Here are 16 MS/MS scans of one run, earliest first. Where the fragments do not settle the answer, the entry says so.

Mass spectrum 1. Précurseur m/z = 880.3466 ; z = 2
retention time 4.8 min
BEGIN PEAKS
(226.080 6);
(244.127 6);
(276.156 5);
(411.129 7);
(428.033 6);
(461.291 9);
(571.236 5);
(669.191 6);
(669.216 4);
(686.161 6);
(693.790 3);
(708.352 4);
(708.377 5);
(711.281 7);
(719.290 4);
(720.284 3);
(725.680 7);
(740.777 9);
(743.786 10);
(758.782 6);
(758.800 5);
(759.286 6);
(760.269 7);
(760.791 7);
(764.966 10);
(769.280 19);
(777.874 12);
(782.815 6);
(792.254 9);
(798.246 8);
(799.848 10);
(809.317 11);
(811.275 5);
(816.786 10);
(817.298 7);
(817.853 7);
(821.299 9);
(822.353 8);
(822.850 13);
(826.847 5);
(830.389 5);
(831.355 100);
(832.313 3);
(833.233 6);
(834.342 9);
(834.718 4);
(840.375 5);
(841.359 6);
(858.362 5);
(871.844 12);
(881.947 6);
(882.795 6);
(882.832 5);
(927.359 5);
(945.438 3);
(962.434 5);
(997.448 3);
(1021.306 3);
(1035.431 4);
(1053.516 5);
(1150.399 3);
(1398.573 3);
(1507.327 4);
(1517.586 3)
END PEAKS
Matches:
* KDS(ph)EEEKEGNEEEK (90%)
Order not shown by the fragments: K1-D2, E8-E12, E13-K14
Labelled peaks:
276.156,y_2
834.342,y_7
962.434,y_8
758.782,y_12(2+)
244.127,b_2
411.129,b_3
669.216,b_5
798.246,b_6
571.236,b_5-H3PO4
693.790,b_12-H3PO4(2+)
831.355,parent-H3PO4(2+)
871.844,parent-NH3(2+)
759.286,y_12(2+) 13C

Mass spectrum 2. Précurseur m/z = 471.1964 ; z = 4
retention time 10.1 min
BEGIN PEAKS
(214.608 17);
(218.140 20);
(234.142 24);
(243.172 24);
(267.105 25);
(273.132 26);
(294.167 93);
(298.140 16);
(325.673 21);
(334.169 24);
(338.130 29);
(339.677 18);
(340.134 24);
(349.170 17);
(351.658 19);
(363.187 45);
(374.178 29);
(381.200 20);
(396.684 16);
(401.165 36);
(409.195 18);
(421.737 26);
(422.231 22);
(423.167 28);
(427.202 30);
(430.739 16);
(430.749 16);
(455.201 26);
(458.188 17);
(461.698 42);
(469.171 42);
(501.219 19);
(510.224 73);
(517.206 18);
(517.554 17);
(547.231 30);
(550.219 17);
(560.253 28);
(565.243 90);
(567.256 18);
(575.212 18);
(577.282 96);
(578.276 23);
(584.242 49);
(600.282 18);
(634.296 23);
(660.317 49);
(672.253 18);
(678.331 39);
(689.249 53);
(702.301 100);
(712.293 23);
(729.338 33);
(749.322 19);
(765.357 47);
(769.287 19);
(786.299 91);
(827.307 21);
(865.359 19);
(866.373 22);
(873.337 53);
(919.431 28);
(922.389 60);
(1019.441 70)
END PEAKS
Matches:
* RHS(ph)VDTSPGYHESDSK (60%)
* RHSVDTS(ph)PGYHESDSK (35%)
The doubt is over which residue is modified.
Labelled peaks (best match):
234.142,y_2
349.170,y_3
565.243,y_5
702.301,y_6
351.658,y_6(2+)
865.359,y_7
922.389,y_8
461.698,y_8(2+)
1019.441,y_9
510.224,y_9(2+)
294.167,b_2
338.130,b_5(2+)
550.219,b_14(3+)
547.231,y_5-H2O
501.219,y_9-H2O(2+)
786.299,y_14-NH3(2+)
363.187,b_3-H3PO4
577.282,b_5-H3PO4
678.331,b_6-H3PO4
765.357,b_7-H3PO4
423.167,b_7-H2O(2+)
919.431,b_9-H3PO4
267.105,int. HE
401.165,int. DTSP
455.201,int. PGYH
517.206,int. YHES
584.242,int. PGYHE

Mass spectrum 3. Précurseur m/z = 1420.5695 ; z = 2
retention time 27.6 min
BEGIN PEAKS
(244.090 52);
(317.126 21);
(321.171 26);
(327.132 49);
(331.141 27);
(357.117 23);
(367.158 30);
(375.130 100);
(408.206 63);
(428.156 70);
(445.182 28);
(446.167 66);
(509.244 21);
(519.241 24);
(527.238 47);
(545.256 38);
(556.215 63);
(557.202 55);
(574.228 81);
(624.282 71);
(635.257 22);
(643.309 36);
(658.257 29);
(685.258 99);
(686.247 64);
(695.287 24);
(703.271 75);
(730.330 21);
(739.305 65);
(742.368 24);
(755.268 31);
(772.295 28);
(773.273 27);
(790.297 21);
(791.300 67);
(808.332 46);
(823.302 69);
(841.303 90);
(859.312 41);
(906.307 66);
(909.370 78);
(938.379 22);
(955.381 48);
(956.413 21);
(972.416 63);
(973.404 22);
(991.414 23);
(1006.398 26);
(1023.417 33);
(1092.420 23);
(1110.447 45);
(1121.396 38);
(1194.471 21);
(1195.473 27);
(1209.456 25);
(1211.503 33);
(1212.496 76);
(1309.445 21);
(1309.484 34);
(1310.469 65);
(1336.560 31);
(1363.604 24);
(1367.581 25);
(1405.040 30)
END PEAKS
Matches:
* ENMAQESSIQEQGVTSNTS(ph)DSESSSK (95%)
Order not shown by the fragments: E1-N2, S8-V14, T15-S16, N17-T18, S21-E22, S24-K26
Labelled peaks:
321.171,y_3
408.206,y_4
624.282,y_6
739.305,y_7
906.307,y_8
1121.396,y_10
1309.484,y_12
244.090,b_2
375.130,b_3
446.167,b_4
574.228,b_5
703.271,b_6
790.297,b_7
519.241,y_5-H2O
808.332,y_8-H3PO4
909.370,y_9-H3PO4
1023.417,y_10-H3PO4
1110.447,y_11-H3PO4
1211.503,y_12-H3PO4
1367.581,y_14-H3PO4
357.117,b_3-H2O
428.156,b_4-H2O
556.215,b_5-H2O
557.202,b_5-NH3
685.258,b_6-H2O
686.247,b_6-NH3
772.295,b_7-H2O
773.273,b_7-NH3
859.312,b_8-H2O
972.416,b_9-H2O
973.404,b_9-NH3
317.126,int. NMA
331.141,int. MAQ
445.182,int. NMAQ

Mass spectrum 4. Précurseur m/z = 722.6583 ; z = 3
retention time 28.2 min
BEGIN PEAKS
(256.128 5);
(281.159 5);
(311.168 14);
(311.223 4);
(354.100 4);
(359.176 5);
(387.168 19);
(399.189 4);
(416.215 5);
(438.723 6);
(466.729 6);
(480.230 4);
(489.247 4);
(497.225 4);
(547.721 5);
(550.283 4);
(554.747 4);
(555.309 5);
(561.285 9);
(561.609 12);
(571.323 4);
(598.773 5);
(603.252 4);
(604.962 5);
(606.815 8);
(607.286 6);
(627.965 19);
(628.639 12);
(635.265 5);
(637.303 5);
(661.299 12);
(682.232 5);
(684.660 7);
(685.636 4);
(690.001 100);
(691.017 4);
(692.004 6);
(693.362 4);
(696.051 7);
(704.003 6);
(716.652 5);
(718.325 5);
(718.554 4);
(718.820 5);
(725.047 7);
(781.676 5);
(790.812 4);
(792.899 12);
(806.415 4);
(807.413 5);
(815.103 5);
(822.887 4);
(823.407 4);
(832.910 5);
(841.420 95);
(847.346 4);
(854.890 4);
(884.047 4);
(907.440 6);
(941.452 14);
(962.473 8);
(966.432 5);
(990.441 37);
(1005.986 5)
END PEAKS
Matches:
* SVS(ph)MPAETAHISSPHHELR (90%)
Order not shown by the fragments: S1-V2, A6-A9, H10-I11, S12-R19
Labelled peaks:
962.473,y_8
606.815,y_10(2+)
792.899,y_14(2+)
841.420,y_15(2+)
604.962,y_16(3+)
990.441,y_17(2+)
354.100,b_3
832.910,y_15-NH3(2+)
941.452,y_17-H3PO4(2+)
256.128,b_3-H3PO4
387.168,b_4-H3PO4
497.225,b_10-H3PO4(2+)
690.001,parent-H3PO4(3+)
716.652,parent-H2O(3+)
399.189,int. PAET
607.286,int. PAETAH

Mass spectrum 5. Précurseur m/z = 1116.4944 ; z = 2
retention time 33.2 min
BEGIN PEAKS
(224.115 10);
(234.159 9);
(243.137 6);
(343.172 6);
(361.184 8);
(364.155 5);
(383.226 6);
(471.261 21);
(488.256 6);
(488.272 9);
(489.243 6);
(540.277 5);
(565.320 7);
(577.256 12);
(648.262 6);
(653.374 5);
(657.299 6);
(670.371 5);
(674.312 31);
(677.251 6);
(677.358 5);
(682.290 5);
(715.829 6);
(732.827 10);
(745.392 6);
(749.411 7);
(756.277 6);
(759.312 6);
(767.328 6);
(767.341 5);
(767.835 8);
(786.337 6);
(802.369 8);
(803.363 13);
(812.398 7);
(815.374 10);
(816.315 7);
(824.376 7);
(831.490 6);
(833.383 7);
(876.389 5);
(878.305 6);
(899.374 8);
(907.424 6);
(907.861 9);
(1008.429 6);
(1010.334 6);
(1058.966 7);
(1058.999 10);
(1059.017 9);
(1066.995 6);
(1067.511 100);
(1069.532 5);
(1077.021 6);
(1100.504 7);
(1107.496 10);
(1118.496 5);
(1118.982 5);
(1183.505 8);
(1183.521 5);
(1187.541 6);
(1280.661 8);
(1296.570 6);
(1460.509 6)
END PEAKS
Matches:
* LSSLSLS(ph)PANHENQPSEGER (90%)
Order not shown by the fragments: L1-S5, P8-A9, N10-H11, E12-N13, S16-E17, G18-R20
Labelled peaks:
361.184,y_3
577.256,y_5
674.312,y_6
802.369,y_7
1296.570,y_11
732.827,y_13(2+)
816.315,y_14(2+)
488.272,b_5
1187.541,b_11
715.829,b_13(2+)
343.172,y_3-H2O
899.374,y_8-NH3
767.341,y_14-H3PO4(2+)
907.861,y_16-NH3(2+)
383.226,b_4-H2O
670.371,b_7-H3PO4
1067.511,parent-H3PO4(2+)
1107.496,parent-H2O(2+)

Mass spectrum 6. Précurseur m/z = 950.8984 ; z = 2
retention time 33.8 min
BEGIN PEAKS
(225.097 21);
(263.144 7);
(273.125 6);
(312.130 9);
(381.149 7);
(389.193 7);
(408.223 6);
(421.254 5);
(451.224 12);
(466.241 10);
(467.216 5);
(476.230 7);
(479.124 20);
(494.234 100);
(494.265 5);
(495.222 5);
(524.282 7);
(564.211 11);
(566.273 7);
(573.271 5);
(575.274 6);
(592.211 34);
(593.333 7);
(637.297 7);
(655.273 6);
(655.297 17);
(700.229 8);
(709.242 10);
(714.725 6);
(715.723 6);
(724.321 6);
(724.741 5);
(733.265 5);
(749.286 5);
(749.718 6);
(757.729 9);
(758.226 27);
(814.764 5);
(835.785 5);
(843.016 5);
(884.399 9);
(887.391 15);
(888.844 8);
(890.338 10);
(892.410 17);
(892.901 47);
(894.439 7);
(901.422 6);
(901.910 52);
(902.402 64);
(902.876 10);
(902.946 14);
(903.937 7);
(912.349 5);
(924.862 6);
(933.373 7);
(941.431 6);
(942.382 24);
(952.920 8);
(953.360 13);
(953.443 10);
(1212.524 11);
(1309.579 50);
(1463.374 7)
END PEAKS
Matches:
* SHSS(ph)LPPNNSYADFER (95%)
Order not shown by the fragments: S1-H2, P7-N9, S10-Y11, A12-D13, F14-R16
Labelled peaks:
451.224,y_3
637.297,y_5
887.391,y_7
1212.524,y_10
1309.579,y_11
655.297,y_11(2+)
225.097,b_2
312.130,b_3
479.124,b_4
592.211,b_5
381.149,b_4-H3PO4
494.234,b_5-H3PO4
901.910,parent-H3PO4(2+)
942.382,parent-NH3(2+)

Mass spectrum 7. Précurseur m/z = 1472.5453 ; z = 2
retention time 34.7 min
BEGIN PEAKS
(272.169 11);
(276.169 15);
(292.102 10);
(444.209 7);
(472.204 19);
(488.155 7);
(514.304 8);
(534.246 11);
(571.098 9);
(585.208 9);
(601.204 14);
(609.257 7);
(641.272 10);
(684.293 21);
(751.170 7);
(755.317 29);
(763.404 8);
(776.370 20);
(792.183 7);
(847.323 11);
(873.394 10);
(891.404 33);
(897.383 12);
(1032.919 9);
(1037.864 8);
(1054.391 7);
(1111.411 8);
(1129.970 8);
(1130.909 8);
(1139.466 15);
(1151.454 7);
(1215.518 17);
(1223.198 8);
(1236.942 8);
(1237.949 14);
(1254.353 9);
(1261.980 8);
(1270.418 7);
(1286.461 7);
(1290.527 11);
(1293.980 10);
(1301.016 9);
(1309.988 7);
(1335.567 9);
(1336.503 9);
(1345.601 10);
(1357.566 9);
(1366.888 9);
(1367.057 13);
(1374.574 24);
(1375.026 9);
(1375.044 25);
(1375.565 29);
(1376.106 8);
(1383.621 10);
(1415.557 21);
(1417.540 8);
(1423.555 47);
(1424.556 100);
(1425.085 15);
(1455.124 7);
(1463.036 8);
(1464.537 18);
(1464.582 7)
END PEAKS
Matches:
* VEENPDADSDFDAKS(ph)S(ph)ADDEIEETR (55%)
* VEENPDADS(ph)DFDAKSS(ph)ADDEIEETR (20%)
* VEENPDADS(ph)DFDAKS(ph)SADDEIEETR (15%)
The doubt is over which residue is modified.
Labelled peaks (best match):
276.169,y_2
534.246,y_4
776.370,y_6
891.404,y_7
1037.864,y_17(2+)
1130.909,y_19(2+)
1236.942,y_21(2+)
1293.980,y_22(2+)
472.204,b_4
684.293,b_6
755.317,b_7
873.394,y_7-H2O
1054.391,b_10-H2O
1336.503,b_24-H3PO4(2+)
444.209,a_4
1423.555,parent-H3PO4(2+)
601.204,int. PDADSD

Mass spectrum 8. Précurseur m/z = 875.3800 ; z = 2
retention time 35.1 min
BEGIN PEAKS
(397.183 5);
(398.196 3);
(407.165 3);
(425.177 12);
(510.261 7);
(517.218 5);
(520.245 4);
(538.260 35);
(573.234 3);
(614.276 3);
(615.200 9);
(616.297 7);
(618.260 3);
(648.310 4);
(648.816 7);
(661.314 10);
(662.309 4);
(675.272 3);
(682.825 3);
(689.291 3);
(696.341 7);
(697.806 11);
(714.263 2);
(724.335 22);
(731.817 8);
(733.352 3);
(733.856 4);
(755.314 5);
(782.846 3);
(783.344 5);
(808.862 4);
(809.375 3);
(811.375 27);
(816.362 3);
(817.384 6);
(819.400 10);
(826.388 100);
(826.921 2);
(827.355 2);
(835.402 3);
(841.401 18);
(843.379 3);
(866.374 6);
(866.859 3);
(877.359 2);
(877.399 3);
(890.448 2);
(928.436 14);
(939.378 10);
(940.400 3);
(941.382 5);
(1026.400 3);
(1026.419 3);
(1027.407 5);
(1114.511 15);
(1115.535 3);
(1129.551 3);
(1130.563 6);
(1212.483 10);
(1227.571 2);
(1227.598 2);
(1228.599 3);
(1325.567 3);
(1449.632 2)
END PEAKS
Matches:
* GETHLWSPQVS(ph)EDGK (99%)
Order not shown by the fragments: G1-T3, P8-Q9, S11-K15
Labelled peaks:
615.200,y_5
714.263,y_6
939.378,y_8
1026.419,y_9
1212.483,y_10
1325.567,y_11
731.817,y_12(2+)
425.177,b_4
538.260,b_5
724.335,b_6
811.375,b_7
517.218,y_5-H3PO4
616.297,y_6-H3PO4
841.401,y_8-H3PO4
928.436,y_9-H3PO4
1114.511,y_10-H3PO4
1227.598,y_11-H3PO4
682.825,y_12-H3PO4(2+)
733.352,y_13-H3PO4(2+)
407.165,b_4-H2O
520.245,b_5-H2O
397.183,b_7-H2O(2+)
510.261,a_5
696.341,a_6
826.388,parent-H3PO4(2+)
866.374,parent-H2O(2+)
866.859,parent-NH3(2+)
733.856,y_13-H3PO4(2+) 13C
1228.599,y_11-H3PO4 13C

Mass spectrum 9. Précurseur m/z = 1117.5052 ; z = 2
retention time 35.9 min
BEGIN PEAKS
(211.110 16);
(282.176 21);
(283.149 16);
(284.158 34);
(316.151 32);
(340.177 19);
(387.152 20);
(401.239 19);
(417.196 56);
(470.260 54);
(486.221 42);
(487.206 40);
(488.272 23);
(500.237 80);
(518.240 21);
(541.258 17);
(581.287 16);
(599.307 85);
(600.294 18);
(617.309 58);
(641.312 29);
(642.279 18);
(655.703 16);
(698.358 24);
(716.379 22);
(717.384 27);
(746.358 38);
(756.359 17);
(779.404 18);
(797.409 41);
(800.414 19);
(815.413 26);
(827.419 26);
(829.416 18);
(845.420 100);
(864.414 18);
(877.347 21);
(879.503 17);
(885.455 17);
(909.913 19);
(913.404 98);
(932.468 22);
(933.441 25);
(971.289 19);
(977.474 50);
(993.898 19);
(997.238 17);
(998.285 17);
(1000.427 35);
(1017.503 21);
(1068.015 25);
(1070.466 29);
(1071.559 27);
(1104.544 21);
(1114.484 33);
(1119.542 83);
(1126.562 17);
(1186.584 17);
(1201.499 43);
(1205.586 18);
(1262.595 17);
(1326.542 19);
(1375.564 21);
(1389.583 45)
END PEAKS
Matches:
* VSITSEVESTSNSPSSSS(ph)LQK (55%)
* VSITSEVESTSNSPSSS(ph)SLQK (30%)
* VSITSEVESTSNSPSS(ph)SSLQK (5%)
The doubt is over which residue is modified.
Labelled peaks (best match):
642.279,y_5
913.404,y_8
1000.427,y_9
1114.484,y_10
1201.499,y_11
1389.583,y_13
401.239,b_4
488.272,b_5
617.309,b_6
716.379,b_7
845.420,b_8
932.468,b_9
815.413,y_8-H3PO4
282.176,b_3-H2O
470.260,b_5-H2O
599.307,b_6-H2O
698.358,b_7-H2O
827.419,b_8-H2O
316.151,int. SEV
417.196,int. TSEV

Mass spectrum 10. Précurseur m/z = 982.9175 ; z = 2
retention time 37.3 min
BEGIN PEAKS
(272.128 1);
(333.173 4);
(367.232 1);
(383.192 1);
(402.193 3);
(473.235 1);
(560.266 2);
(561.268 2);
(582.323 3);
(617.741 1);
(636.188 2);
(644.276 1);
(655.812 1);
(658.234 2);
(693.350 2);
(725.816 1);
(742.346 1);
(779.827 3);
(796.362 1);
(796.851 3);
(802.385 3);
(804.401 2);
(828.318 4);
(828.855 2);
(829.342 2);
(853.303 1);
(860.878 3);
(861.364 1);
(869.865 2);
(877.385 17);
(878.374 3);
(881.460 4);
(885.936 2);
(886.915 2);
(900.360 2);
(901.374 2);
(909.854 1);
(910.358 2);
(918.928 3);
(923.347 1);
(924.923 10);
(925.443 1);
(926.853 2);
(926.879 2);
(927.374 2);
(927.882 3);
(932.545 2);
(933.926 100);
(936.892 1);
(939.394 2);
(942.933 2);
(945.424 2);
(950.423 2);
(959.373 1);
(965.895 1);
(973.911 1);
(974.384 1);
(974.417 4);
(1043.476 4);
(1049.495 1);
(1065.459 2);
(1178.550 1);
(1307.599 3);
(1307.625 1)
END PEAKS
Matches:
* M(ox)VT(ph)MVEIDQMVIDGC(cam)K (35%)
* MVT(ph)M(ox)VEIDQMVIDGC(cam)K (25%)
* anything else (40%)
The doubt is over which residue is modified.
Labelled peaks (best match):
1065.459,y_9
1178.550,y_10
1307.599,y_11
658.234,b_5
900.360,b_7
802.385,b_7-H3PO4
933.926,parent-H3PO4(2+)
973.911,parent-H2O(2+)

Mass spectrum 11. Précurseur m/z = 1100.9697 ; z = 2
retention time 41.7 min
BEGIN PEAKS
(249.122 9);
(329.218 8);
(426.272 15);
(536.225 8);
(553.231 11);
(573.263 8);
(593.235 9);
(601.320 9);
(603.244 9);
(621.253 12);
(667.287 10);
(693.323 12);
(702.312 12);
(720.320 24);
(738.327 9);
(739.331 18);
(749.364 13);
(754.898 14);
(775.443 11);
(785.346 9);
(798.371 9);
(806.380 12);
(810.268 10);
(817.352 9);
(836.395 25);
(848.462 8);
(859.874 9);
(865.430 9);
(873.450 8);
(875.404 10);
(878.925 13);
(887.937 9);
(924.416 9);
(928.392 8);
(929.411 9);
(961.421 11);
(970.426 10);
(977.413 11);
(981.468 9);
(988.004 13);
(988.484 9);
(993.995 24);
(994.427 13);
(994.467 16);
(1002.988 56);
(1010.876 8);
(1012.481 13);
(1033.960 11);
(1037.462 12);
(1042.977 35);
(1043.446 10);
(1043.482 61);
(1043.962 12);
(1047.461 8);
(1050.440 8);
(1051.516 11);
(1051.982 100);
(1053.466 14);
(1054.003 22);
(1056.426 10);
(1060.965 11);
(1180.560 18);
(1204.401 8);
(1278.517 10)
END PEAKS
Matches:
* TFSESSVWSQQSS(ph)RPS(ph)LK (45%)
* TFSESSVWSQQS(ph)SRPS(ph)LK (30%)
* TFSESSVWSQQS(ph)S(ph)RPSLK (5%)
* anything else (20%)
The doubt is over which residue is modified.
Labelled peaks (best match):
1050.440,y_17(2+)
249.122,b_2
738.327,b_7
924.416,b_8
329.218,y_3-H3PO4
426.272,y_4-H3PO4
749.364,y_6-H3PO4
836.395,y_7-H3PO4
859.874,y_14-H2O(2+)
621.253,b_6-H2O
720.320,b_7-H2O
1051.982,parent-H3PO4(2+)

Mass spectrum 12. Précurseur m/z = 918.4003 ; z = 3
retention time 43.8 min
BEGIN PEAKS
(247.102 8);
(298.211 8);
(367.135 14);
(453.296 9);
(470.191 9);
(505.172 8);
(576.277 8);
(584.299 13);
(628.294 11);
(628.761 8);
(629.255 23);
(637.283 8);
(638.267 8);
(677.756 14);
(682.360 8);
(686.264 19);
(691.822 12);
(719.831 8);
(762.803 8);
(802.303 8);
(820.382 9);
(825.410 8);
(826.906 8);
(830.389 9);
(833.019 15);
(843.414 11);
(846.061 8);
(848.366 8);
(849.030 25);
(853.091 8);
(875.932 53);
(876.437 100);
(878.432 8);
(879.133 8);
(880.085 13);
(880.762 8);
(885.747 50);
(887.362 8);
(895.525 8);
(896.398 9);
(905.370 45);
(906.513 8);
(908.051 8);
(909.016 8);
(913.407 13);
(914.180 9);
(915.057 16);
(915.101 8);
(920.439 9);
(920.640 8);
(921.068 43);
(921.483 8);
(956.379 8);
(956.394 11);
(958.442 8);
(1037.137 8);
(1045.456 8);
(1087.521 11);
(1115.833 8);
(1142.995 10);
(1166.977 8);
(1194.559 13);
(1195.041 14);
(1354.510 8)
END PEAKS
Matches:
* KAS(ph)PEAAST(ph)PRDPIDVDLPEEAER (75%)
* KASPEAAS(ph)T(ph)PRDPIDVDLPEEAER (10%)
* anything else (15%)
The doubt is over which residue is modified.
Labelled peaks (best match):
843.414,y_7
958.442,y_8
875.932,y_15(2+)
1045.456,y_18(2+)
367.135,b_3
628.761,b_11(2+)
686.264,b_12(2+)
825.410,y_7-H2O
905.370,b_9-H3PO4
1354.510,b_12-NH3
637.283,b_12-H3PO4(2+)
677.756,b_12-NH3(2+)
885.747,parent-H3PO4(3+)
876.437,y_15(2+) 13C

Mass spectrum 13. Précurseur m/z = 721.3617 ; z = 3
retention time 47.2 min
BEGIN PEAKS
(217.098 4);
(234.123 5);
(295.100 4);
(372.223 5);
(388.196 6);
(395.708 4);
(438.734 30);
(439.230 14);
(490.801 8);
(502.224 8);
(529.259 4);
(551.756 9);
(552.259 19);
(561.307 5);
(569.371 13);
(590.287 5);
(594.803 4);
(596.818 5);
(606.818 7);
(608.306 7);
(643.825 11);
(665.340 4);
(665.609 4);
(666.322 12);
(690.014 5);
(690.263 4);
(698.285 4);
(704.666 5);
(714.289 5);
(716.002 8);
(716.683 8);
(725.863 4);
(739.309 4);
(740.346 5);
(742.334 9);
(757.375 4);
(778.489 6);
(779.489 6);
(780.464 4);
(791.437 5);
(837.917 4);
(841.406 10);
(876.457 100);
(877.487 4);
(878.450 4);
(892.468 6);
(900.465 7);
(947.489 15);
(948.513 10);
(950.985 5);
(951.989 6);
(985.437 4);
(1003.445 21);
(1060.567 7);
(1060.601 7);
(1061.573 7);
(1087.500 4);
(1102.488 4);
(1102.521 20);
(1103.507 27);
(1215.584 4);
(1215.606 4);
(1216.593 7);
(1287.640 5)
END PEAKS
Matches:
* NFTKPQDGDVIAPLIT(ph)PQK (90%)
Order not shown by the fragments: N1-F2, K4-D9, P13-L14, I15-T16, P17-K19
Labelled peaks:
372.223,y_3
666.322,y_5
876.457,y_7
438.734,y_7(2+)
947.489,y_8
1060.567,y_9
900.465,y_16(2+)
950.985,y_17(2+)
1003.445,b_9
502.224,b_9(2+)
1102.521,b_10
551.756,b_10(2+)
1215.606,b_11
608.306,b_11(2+)
643.825,b_12(2+)
778.489,y_7-H3PO4
985.437,b_9-H2O
234.123,a_2
1061.573,y_9 13C

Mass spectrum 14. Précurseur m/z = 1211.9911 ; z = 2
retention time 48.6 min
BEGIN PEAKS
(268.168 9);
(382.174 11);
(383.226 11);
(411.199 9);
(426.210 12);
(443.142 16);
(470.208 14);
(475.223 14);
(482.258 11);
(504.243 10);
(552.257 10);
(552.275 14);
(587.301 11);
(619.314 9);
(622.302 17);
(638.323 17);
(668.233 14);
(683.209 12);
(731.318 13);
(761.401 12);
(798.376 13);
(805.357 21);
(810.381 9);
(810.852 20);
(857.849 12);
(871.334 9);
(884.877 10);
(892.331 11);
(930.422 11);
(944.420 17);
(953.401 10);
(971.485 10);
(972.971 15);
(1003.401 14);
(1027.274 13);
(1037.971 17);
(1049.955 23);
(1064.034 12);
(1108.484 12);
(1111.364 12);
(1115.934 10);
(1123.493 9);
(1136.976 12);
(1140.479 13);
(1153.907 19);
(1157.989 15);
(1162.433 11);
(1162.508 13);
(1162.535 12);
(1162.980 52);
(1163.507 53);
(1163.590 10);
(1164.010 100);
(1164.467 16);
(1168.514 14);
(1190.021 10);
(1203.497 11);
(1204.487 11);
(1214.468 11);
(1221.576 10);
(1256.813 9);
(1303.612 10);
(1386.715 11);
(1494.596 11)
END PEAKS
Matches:
* DLLGC(cam)FHSGTESFS(ph)GEGC(cam)QVR (40%)
* DLLGC(cam)FHSGTES(ph)FSGEGC(cam)QVR (20%)
* anything else (40%)
The doubt is over which residue is modified.
Labelled peaks (best match):
805.357,y_7
930.422,b_8
731.318,y_6-NH3
1108.484,y_10-H3PO4
1115.934,b_20-H2O(2+)
1203.497,parent-NH3(2+)

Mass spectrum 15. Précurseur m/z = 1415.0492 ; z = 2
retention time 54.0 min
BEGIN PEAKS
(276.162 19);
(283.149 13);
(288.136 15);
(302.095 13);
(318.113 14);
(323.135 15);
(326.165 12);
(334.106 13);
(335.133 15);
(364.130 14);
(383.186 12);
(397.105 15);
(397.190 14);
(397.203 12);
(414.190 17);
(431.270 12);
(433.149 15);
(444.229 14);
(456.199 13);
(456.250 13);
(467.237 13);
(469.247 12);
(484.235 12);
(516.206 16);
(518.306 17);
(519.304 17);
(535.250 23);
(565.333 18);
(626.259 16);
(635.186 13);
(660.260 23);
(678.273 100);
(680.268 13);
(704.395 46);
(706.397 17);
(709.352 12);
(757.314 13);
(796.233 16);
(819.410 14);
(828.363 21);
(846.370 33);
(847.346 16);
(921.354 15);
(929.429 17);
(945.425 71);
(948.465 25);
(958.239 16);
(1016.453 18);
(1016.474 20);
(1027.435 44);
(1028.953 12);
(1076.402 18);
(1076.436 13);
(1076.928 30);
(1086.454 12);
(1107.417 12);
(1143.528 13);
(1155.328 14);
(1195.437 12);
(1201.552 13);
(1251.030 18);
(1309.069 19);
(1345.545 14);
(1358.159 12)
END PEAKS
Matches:
* SGSMSLDPAVADGS(ph)ESET(ph)EDSVLETR (45%)
* SGSMSLDPAVADGS(ph)ES(ph)ETEDSVLETR (35%)
* SGSMSLDPAVADGSES(ph)ET(ph)EDSVLETR (10%)
The doubt is over which residue is modified.
Labelled peaks (best match):
276.162,y_2
704.395,y_6
819.410,y_7
948.465,y_8
1345.545,y_11
1076.436,y_19(2+)
678.273,b_7
846.370,b_9
945.425,b_10
1016.474,b_11
1027.435,y_19-H3PO4(2+)
660.260,b_7-H2O
757.314,b_8-H2O
828.363,b_9-H2O

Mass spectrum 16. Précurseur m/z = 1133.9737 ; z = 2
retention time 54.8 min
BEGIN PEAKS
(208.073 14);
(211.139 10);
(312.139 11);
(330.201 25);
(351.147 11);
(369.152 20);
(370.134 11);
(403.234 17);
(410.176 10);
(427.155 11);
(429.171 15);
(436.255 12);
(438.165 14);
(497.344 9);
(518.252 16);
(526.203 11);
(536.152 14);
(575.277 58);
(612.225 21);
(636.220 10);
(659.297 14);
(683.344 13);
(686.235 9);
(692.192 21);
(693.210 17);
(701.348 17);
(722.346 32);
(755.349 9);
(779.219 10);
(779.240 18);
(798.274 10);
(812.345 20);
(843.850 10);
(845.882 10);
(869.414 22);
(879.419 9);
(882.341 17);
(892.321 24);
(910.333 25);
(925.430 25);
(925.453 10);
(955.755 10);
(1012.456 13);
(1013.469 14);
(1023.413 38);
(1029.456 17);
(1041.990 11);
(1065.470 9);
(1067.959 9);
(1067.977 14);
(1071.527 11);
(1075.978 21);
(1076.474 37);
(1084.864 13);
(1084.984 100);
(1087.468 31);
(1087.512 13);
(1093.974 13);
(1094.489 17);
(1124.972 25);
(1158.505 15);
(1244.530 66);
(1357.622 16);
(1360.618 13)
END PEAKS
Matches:
* SHSGS(ph)SSSLLSAGC(cam)FFGDEVR (60%)
* SHS(ph)GSSSSLLSAGC(cam)FFGDEVR (20%)
* SHSGSS(ph)SSLLSAGC(cam)FFGDEVR (10%)
* SHSGSSS(ph)SLLSAGC(cam)FFGDEVR (5%)
The doubt is over which residue is modified.
Labelled peaks (best match):
403.234,y_3
518.252,y_4
575.277,y_5
722.346,y_6
869.414,y_7
1029.456,y_8
1244.530,y_11
1357.622,y_12
369.152,b_4
536.152,b_5
910.333,b_9
1023.413,b_10
351.147,b_4-H2O
438.165,b_5-H3PO4
692.192,b_7-H2O
779.240,b_8-H2O
812.345,b_9-H3PO4
892.321,b_9-H2O
925.430,b_10-H3PO4
1012.456,b_11-H3PO4
882.341,a_9
1084.984,parent-H3PO4(2+)
1124.972,parent-H2O(2+)
1013.469,b_11-H3PO4 13C

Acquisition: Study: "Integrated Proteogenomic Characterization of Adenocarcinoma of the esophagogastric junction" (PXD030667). Species of origin: Homo sapiens. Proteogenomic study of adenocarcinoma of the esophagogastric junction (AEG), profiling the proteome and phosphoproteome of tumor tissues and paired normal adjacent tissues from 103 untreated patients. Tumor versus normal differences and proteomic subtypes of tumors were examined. The protease used was trypsin. MS/MS acquired on autoflex.